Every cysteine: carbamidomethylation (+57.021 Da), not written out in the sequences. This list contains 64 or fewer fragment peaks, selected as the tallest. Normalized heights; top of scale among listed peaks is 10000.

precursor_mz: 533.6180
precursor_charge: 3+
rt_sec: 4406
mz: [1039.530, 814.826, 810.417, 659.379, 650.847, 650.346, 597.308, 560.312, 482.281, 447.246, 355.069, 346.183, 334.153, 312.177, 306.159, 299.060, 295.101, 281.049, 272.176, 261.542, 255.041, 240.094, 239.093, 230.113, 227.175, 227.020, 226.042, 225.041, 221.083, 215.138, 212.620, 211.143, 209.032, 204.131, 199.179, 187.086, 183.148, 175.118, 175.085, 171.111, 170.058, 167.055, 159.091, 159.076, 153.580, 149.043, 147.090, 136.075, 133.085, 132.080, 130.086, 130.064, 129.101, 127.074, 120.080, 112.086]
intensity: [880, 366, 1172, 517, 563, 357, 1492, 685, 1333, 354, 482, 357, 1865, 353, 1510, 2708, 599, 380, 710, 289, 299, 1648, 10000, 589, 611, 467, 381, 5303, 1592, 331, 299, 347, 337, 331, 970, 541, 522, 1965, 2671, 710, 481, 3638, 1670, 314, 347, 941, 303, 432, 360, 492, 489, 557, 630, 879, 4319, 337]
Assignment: FWLITQNVDGLHR
Reliability: 99%
Mods: none
Molecular formula: C74H111N21O19
Theoretical neutral mass: 1597.8365 Da
Share of listed intensity explained: 27%
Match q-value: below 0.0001
Organism: Nitrospira moscoviensis
Order not shown by the fragments: F1-W2, T5-Q6, N7-V8, G10-L11
Annotated peaks:
| m/z | ion |
|---|---|
| 112.086 | imm(R-NH3) |
| 120.080 | imm(F) |
| 159.091 | imm(W) |
| 175.118 | y1+ |
| 306.159 | a2+ |
| 312.177 | y2+ |
| 334.153 | b2+ |
| 482.281 | y4+ |
| 597.308 | y5+ |
| 810.417 | y7+ |
| 1039.530 | y9+ |

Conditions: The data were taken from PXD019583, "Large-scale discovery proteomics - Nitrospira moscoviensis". The sample was obtained from Nitrospira moscoviensis. The sample: run type: fraction series; strain: M-1; genome: NZ_CP011801.1; material: cells; medium: NOB mineral salts medium with nitrite; setting: membrane bioreactor, steady state; extract: soluble protein fraction, high pH reversed-phase fractionated; fraction: high pH fraction 8. The protein sample was treated with trypsin for digestion. MS instrument: Q Exactive.